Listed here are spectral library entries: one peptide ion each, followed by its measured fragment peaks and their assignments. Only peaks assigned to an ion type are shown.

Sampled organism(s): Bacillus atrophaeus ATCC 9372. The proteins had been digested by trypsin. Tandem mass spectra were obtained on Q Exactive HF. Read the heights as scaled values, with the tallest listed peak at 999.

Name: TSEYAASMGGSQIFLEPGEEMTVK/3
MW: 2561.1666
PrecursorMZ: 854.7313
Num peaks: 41
189.0867 29 b2+
215.1389 30 int. LE-CO
233.1644 99 int. IF-CO
243.1334 32 int. LE
261.1590 80 int. IF
284.1233 40 int. EPG
300.1181 68 b3-H2O+
318.1305 29 b3+
347.2266 48 y3+
390.2033 39 int. FLE
413.1658 63 int. EPGE
445.7175 197 y8++
478.2684 52 y4+
481.1898 29 b4+
534.2191 36 b5-H2O+
544.2083 50 int. PGEEM
552.2313 52 b5+
605.2515 54 b6-H2O+
607.3145 68 y5+
623.2662 83 b6+
645.2524 36 int. PGEEMT
692.2848 41 b7-H2O+
710.2960 33 b7+
719.3367 27 y6-NH3+
736.3502 40 y6+
793.3688 104 y7+
823.3299 43 b8-H2O+
872.4145 42 y8-H2O+
873.3935 43 y8-NH3+
890.4271 999 y8+
1001.4525 97 y9-H2O+
1019.4685 229 y9+
1132.5508 205 y10+
1152.4580 69 b12-H2O+
1153.4393 42 b12-NH3+
1170.4768 87 b12+
1261.5966 26 y11-H2O+
1265.5419 41 b13-H2O+
1279.6234 247 y11+
1283.5494 88 b13+
1392.6927 33 y12+
Assignment confidence: high

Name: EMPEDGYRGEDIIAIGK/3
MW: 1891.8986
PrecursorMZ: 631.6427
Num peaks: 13
136.0755 242 immonium Y
147.1126 262 y1+
186.1232 122 y2-H2O+
204.1337 591 y2+
233.0948 542 a2+
261.0900 101 b2+
317.2184 254 y3+
388.2535 251 y4+
544.9439 999 y15+++
646.3492 187 y12++
703.8672 504 y13++
768.3869 534 y14++
816.9153 690 y15++
Assignment confidence: high